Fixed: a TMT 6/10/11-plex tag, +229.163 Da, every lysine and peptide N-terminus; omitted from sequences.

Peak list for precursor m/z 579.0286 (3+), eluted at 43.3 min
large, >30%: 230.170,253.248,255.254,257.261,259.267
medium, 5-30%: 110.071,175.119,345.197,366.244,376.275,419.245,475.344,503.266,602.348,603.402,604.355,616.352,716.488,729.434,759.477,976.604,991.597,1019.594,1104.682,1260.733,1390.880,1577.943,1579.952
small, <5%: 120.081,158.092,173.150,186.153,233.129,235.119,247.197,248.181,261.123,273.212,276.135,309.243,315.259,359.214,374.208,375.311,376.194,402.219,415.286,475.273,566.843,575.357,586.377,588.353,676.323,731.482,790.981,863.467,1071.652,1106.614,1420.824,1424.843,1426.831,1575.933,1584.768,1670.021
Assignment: DGKPYIQVK - confident
Mods: only the fixed ones
Formula: C72[13C]12H138N15[15N]3O20
Share of listed intensity explained: 27%
Backbone bonds with an ion: 7 of 8
From protein: Luminal-binding protein 4 (KIW84_070671, A0A9D4ZUR5)
Organism: Pisum sativum
Labelled peaks: 376.275 is y1, 475.344 is y2, 603.402 is y3, 716.488 is y4, 976.604 is y6, 1390.880 is y8, 345.197 is b1, 402.219 is b2, 759.477 is b3, 1019.594 is b5, 566.843 is b6^2, 1260.733 is b7, 586.377 is y3-NH3, 731.482 is a3, 991.597 is a5, 230.170 is tag ion

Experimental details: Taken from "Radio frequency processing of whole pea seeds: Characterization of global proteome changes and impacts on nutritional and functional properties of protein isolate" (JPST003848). The biological source of the sample is Lathyrus oleraceus subsp. oleraceus. Experimental condition: material: seed protein isolate. The digestion used trypsin. Instrument used: Q Exactive.